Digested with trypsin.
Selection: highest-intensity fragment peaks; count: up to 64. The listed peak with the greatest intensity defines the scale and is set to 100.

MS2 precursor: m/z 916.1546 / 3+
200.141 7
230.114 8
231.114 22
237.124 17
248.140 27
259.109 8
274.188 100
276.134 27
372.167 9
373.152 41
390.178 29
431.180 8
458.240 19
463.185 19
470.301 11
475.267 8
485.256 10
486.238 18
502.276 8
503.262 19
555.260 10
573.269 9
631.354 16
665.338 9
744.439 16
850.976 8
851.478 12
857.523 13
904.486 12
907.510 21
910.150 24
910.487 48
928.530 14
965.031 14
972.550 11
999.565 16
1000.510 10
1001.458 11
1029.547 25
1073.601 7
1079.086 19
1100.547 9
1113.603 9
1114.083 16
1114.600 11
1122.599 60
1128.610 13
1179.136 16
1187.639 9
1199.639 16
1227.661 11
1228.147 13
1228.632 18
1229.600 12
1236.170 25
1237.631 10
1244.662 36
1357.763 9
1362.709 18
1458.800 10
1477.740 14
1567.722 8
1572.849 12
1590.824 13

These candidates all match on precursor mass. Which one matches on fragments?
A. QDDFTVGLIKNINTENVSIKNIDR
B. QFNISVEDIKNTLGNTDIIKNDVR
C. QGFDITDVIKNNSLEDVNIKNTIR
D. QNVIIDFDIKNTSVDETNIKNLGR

Answer: B
b and y ions matched to peaks: 1 for A, 22 for B, 1 for C and 0 for D.

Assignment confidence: very high
Fragment ions:
248.14 a2
259.11 b2-NH3
274.19 y2
276.13 b2
372.17 b3-H2O
373.15 b3-NH3
390.18 b3
431.18 int SVED
470.30 int DIIK
475.27 a4
485.26 b4-H2O
486.24 b4-NH3
503.26 b4
573.27 b5-NH3
631.35 y5
744.44 y6
850.98 y15 2+
851.48 y15 2+ 13C
857.52 y7
907.51 y16 2+
910.15 parent-H2O 3+
910.49 parent-NH3 3+
965.03 y17 2+
972.55 y8
1029.55 y18 2+
1073.60 y9
1079.09 y19 2+
1113.60 b20-H2O 2+
1114.08 b20-NH3 2+
1122.60 b20 2+
1179.14 y21 2+
1187.64 y10
1227.66 y22-NH3 2+
1228.63 b22-NH3 2+
1236.17 y22 2+
1244.66 y11
1357.76 y12
1458.80 y13
1572.85 y14